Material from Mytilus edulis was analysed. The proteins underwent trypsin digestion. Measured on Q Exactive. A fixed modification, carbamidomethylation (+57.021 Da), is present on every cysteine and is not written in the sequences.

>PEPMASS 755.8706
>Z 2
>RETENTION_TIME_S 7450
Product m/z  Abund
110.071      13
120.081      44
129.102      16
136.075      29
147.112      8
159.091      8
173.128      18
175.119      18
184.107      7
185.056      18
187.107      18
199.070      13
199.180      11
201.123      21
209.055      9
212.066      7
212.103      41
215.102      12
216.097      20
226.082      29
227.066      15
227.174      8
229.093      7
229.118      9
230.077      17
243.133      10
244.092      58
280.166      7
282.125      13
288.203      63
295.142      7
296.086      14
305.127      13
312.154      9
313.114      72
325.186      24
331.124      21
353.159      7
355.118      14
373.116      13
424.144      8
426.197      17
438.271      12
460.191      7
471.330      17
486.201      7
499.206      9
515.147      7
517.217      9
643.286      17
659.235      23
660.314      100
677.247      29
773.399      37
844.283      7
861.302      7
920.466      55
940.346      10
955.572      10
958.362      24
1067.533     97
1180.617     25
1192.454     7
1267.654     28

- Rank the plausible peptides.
  #1 NESIFFIPCDLR | 0.99

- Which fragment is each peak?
  120.081 = immonium F, 173.128 = int. SI-CO, 175.119 = y(1), 201.123 = int. SI, 216.097 = a(2), 226.082 = b(2)-H2O, 227.066 = b(2)-NH3, 229.118 = int. DL, 244.092 = b(2), 288.203 = y(2), 295.142 = int. FF, 313.114 = b(3)-H2O, 331.124 = b(3), 373.116 = int. PCD, 426.197 = b(4)-H2O, 486.201 = int. IPCD, 643.286 = y(5)-NH3, 660.314 = y(5), 773.399 = y(6), 920.466 = y(7), 1067.533 = y(8), 1180.617 = y(9), 1267.654 = y(10)